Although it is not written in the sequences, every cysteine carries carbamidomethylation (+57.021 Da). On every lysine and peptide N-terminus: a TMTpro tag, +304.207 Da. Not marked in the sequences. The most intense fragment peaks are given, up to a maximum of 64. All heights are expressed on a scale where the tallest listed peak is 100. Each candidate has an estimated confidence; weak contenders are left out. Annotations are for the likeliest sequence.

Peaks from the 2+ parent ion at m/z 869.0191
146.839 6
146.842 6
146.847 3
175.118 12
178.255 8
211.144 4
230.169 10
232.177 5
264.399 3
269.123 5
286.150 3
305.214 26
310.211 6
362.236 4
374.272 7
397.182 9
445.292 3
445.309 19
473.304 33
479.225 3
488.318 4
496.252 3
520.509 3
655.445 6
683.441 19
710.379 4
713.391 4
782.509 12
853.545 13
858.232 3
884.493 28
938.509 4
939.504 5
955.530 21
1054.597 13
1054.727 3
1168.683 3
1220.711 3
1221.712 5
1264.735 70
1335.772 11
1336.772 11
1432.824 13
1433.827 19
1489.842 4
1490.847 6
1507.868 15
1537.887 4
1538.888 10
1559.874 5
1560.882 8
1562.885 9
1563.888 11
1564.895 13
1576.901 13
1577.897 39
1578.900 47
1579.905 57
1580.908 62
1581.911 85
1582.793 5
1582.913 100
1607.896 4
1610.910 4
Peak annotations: y1+ +R at 175.118, y4+ +VTL at 488.318, y8+ at 884.493, y9+ +A at 955.530, y10+ +V at 1054.597, y12+ +PL at 1264.735, y13+ +A at 1335.772, b2+ +PA at 473.304, b4+ +PL at 683.441, b5+ +V at 782.509, b6+ +A at 853.545, y6-NH3+ at 713.391, y9-NH3+ at 938.509, a1+ at 374.272, a2+ at 445.309, a4+ at 655.445, int PGN at 269.123, int PLV at 310.211, int PGNQ at 397.182, int PGNQV at 496.252, cleaved tag at 305.214, y9-NH3+ iso1 at 939.504, y13+ iso1 at 1336.772
Suggested sequence: PAPLVAPGNQVTLR [high]
Bonds covered: 7 of 13 | Residues whose order the peaks leave open: P3-L4, P7-Q10, V11-L13

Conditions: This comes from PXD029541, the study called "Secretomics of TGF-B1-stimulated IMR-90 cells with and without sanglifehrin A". Source species: Homo sapiens. Recorded for this sample: strain: IMR-90; material: lung fibroblast culture supernatant (secretome); method: TMT multiplexed, Orbitrap Fusion Lumos; extract: tryptic peptides. The proteins had been digested by trypsin.